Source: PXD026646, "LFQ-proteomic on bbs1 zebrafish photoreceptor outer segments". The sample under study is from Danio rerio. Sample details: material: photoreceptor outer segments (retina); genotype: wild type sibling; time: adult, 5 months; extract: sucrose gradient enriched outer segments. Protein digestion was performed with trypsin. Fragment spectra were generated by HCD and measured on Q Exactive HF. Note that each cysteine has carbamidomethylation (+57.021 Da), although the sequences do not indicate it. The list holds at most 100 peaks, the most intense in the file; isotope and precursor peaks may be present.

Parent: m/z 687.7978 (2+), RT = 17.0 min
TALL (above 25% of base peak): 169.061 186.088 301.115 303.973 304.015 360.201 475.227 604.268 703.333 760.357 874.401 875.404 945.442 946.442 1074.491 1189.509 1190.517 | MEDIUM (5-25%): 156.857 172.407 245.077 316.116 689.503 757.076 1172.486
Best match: GQDEANGVEDGQR
Confidence: high, 99%
Modifications: none
Chemical formula: C52H83N19O25
Calculated monoisotopic mass: 1373.5807 Da
Precursor mass error: +0.2 ppm
Bond coverage: 9 of 12
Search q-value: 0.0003
Organism: Danio rerio
Observed mass: 1373.581 Da
Residues the ladder does not order: G1-Q2, G11-R13
Labelled peaks: y7+ at 760.357, y8+ at 874.401, y5+ at 604.268, y11+ at 1189.509, y3+ at 360.201, y9+ at 945.442, y10+ at 1074.491, b2+ at 186.088, y4+ at 475.227, y11+ isotope at 1190.517, y9+ isotope at 946.442, b3+ at 301.115, y8+ isotope at 875.404, b2-NH3+ at 169.061, y6+ at 703.333, int. DE at 245.077, int. DEA at 316.116, y11-NH3+ at 1172.486